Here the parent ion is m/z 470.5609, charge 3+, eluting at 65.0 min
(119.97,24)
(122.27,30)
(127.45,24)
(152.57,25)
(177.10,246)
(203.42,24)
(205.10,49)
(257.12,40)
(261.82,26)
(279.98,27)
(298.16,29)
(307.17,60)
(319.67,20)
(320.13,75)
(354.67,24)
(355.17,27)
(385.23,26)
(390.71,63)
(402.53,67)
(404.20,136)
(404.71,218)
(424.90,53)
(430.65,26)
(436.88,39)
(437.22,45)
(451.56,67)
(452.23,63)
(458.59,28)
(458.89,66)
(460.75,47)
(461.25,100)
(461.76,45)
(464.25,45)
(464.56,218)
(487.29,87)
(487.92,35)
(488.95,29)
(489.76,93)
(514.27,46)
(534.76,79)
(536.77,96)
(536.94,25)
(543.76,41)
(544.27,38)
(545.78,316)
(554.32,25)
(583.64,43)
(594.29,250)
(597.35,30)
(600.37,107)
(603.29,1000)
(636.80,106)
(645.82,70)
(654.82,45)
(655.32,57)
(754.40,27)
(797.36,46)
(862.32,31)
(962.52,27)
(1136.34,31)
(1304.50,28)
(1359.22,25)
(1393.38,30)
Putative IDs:
1. GFDYKGEVEKHT: 0.99
Formula: C63H92N16O21
Share of listed intensity explained: 57%
Backbone bonds with an ion: 9 of 11
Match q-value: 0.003
Species: Homo sapiens
Measured neutral mass: 1408.661 Da
Stretches of unproven order: K5-E7
Fragment ions:
(119.97,24) ?
(122.27,30) ?
(127.45,24) ?
(152.57,25) ?
(177.10,246) a2
(203.42,24) ?
(205.10,49) b2
(257.12,40) y2
(261.82,26) ?
(279.98,27) ?
(298.16,29) y5-H2O^2
(307.17,60) y5^2
(319.67,20) ?
(320.13,75) b3
(354.67,24) ?
(355.17,27) ?
(385.23,26) y3
(390.71,63) ?
(402.53,67) y10^3
(404.20,136) ?
(404.71,218) ?
(424.90,53) ?
(430.65,26) ?
(436.88,39) ?
(437.22,45) ?
(451.56,67) y11^3
(452.23,63) ?
(458.59,28) ?
(458.89,66) ?
(460.75,47) ?
(461.25,100) ?
(461.76,45) ?
(464.25,45) y8^2
(464.56,218) parent-H2O^3
(487.29,87) ?
(487.92,35) ?
(488.95,29) ?
(489.76,93) ?
(514.27,46) y4
(534.76,79) ?
(536.77,96) y9-H2O^2
(536.94,25) ?
(543.76,41) ?
(544.27,38) ?
(545.78,316) y9^2
(554.32,25) ?
(583.64,43) ?
(594.29,250) y10-H2O^2
(597.35,30) ?
(600.37,107) ?
(603.29,1000) y10^2
(636.80,106) b11-H2O^2
(645.82,70) b11^2
(654.82,45) ?
(655.32,57) ?
(754.40,27) ?
(797.36,46) b7
(862.32,31) ?
(962.52,27) ?
(1136.34,31) ?
(1304.50,28) ?
(1359.22,25) ?
(1393.38,30) ?

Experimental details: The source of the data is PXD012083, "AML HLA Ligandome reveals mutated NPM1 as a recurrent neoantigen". The sample was sourced from Homo sapiens. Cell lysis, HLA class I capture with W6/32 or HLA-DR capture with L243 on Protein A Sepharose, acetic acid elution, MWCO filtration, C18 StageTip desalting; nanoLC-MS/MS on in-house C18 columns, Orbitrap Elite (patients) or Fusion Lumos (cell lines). Sample conditions: material: peripheral blood mononuclear cells; clinical group: acute myeloid leukemia; extract: HLA-bound peptides (immunoprecipitation). Prep note: protease digestion skipped. Fragmented by CID.